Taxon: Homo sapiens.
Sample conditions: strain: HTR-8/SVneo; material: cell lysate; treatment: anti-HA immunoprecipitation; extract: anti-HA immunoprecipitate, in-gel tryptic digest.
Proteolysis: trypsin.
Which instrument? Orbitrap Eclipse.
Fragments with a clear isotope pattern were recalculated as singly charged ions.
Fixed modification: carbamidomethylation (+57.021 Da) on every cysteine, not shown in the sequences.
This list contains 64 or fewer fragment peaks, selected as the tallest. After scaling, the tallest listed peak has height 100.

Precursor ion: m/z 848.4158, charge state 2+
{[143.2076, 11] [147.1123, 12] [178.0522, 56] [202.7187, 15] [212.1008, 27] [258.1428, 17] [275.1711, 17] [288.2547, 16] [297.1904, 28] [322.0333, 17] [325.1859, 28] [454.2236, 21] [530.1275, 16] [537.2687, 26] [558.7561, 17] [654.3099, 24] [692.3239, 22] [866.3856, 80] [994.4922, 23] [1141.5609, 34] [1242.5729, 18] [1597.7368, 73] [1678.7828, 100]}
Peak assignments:
- y1, 147.1123
- b2, 212.1008
- y2-NH3, 258.1428
- y2, 275.1711
- a3, 297.1904
- b3, 325.1859
- b4, 454.2236
- b5-H2O, 537.2687
- y5, 654.3099
- y7, 866.3856
- y8, 994.4922
- y9, 1141.5609
Call: (+26)-QGLETFKPDYSEQK [very likely]
PTMs: an acetaldehyde adduct on the N-terminus
Monoisotopic mass: 1694.8152 Da
Mass error: +1.1 ppm
Bond coverage: 9 of 13
Protein match: FMR1-interacting protein NUFIP2 (NUFIP2, Q7Z417)
Protein positions: 256-269
Order not shown by the fragments: Q1-G2, P8-D9, Y10-E12